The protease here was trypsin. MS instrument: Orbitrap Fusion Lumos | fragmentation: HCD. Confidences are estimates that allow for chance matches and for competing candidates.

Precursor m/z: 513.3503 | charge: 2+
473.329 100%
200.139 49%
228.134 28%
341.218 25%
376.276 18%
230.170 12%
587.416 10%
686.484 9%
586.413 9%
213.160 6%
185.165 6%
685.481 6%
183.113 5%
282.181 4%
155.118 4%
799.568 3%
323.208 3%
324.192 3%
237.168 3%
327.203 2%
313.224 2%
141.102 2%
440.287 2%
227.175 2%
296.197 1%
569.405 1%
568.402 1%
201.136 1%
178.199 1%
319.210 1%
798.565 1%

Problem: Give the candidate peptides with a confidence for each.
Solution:
  NLIVIPK[TMT6plex] (near certain)

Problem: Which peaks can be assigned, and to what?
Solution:
376.276 y1
473.329 y2
586.413 y3
685.481 y4
798.565 y5
228.134 b2
341.218 b3
440.287 b4
568.402 y3-H2O
323.208 b3-H2O
324.192 b3-NH3
200.139 a2
313.224 a3
185.165 int. IV-CO
213.160 int. IV
227.175 int. LI
230.170 tag ion

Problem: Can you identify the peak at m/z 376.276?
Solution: At m/z 376.276: y1, corresponding to the last residue (K), charge 1+.

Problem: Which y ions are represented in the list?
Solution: y1, y2, y3, y4 and y5.

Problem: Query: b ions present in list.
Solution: b2, b3 and b4.